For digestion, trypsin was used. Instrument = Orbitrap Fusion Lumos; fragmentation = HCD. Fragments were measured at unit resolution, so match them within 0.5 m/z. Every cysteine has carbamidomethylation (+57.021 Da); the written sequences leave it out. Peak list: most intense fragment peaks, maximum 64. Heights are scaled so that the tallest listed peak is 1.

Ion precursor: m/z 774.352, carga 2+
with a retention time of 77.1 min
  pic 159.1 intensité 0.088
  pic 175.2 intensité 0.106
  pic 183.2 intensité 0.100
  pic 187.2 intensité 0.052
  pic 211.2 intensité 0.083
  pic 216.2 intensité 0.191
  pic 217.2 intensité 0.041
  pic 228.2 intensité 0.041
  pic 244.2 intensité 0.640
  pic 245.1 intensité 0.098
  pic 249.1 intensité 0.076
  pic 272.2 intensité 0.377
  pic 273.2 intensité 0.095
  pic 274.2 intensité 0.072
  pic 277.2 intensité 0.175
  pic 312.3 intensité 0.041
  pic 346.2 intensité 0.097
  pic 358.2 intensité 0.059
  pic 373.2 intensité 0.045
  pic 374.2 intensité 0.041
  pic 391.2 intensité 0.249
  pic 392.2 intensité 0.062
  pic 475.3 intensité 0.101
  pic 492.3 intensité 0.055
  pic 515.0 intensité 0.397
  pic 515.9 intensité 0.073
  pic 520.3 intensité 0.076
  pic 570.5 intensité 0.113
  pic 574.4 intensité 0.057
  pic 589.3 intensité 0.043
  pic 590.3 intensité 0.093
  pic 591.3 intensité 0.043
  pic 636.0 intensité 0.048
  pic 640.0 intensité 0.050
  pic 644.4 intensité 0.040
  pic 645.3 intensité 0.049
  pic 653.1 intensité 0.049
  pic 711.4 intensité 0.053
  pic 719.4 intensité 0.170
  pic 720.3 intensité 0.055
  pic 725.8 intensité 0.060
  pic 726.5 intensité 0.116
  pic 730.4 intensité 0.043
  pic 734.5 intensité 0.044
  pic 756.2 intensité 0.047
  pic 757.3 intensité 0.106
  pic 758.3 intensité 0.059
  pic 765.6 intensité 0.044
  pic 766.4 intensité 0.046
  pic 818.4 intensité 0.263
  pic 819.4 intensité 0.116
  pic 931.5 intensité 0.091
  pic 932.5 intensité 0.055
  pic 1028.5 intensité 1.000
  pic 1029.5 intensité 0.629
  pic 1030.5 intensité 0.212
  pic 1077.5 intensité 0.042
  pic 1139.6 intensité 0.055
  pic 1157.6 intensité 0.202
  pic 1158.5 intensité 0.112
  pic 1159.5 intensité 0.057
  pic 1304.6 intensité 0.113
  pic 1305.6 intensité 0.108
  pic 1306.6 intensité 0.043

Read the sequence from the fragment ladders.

With m/z 774.352 and charge 2+, the precursor has a neutral mass of 1546.689 Da.

y series, reading in from the C-terminus, initial value water plus a proton (19.018):
y1 175.2: +156.2 = R
y2 312.3: +137.1 = H
y3 475.3: +163.0 = perhaps Y
y4 590.3: +115.0 = D
y5 719.4: +129.1 = E
y6 818.4: +99.0 = V
y7 931.5: +113.1 = L/I
y8 1028.5: +97.0 = P
y9 1157.6: +129.1 = E
y10 1304.6: +147.0 = F
Last y ion to whole peptide (MH+): 243.1 = perhaps D + K/Q, or E + N, or G + W, or R + S (order unknown)

The b ladder begins at 1.007 (a proton) and is read from the N-terminus:
b2 244.2: +243.2 = perhaps D + K/Q, or E + N, or G + W, or R + S (order unknown)
b3 391.2: +147.0 = F
b4 520.3: +129.1 = E
b6 730.4: +210.1 = perhaps L/I + P (order unknown)

Putting the steps together: <243.2>FEPLVED<163.0>HR. This is not a full sequence. Any L could be I.

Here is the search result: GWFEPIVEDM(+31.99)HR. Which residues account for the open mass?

243.2 Da is GW, whose residues add up to 243.101.
163.0 Da is M(+31.99), whose residues add up to 163.030.
The peptide's calculated mass is 1546.687 Da.

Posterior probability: 90%
Annotated peaks: 175.2 y1, 312.3 y2, 475.3 y3, 590.3 y4, 719.4 y5, 818.4 y6, 931.5 y7, 1028.5 y8, 515.0 y8(2+), 1157.6 y9, 1304.6 y10, 653.1 y10(2+), 244.2 b2, 391.2 b3, 520.3 b4, 730.4 b6, 1139.6 y9-H2O, 570.5 y9-H2O(2+), 373.2 b3-H2O, 216.2 a2, 492.3 a4, 589.3 a5, 765.6 parent-H2O(2+), 159.1 Imm-W, 392.2 b3 13C, 591.3 y4 13C, 720.3 y5 13C, 819.4 y6 13C, 932.5 y7 13C, 1029.5 y8 13C, 1158.5 y9 13C, 1305.6 y10 13C